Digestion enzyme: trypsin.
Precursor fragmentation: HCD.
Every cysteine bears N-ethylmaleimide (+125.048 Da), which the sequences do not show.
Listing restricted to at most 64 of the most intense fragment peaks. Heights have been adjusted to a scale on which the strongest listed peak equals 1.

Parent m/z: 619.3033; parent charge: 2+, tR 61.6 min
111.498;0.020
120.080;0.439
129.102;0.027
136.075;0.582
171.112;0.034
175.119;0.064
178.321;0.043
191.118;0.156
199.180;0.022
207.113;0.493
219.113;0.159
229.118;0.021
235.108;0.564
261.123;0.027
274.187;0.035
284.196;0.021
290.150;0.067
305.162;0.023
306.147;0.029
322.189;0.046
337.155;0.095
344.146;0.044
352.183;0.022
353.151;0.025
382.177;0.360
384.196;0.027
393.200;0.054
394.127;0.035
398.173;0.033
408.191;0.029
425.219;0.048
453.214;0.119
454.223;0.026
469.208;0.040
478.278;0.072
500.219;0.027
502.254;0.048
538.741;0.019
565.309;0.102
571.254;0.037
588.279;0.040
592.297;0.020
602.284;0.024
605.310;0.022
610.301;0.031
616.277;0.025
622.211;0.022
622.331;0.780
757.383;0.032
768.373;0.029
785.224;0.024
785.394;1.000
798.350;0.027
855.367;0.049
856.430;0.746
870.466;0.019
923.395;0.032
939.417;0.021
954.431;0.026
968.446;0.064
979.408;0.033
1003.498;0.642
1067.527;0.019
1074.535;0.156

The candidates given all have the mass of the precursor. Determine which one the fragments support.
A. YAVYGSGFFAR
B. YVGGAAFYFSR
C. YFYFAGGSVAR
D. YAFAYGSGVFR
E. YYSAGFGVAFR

Result: D, YAFAYGSGVFR.

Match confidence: almost certain
Labelled peaks:
785.394 → y7
622.331 → y6
856.430 → y8
1003.498 → y9
136.075 → imm. Y
235.108 → b2
207.113 → a2
120.080 → imm. F
382.177 → b3
219.113 → internal AF
191.118 → internal AF-CO
1074.535 → y10
453.214 → b4
565.309 → y5
478.278 → y4
290.150 → internal AFA
175.119 → y1
393.200 → y7++
502.254 → y9++
425.219 → a4
322.189 → y2
588.279 → a5
610.301 → precursor-H2O++
768.373 → y7-NH3
384.196 → y7-H2O++
616.277 → b5
305.162 → y2-NH3
605.310 → y6-NH3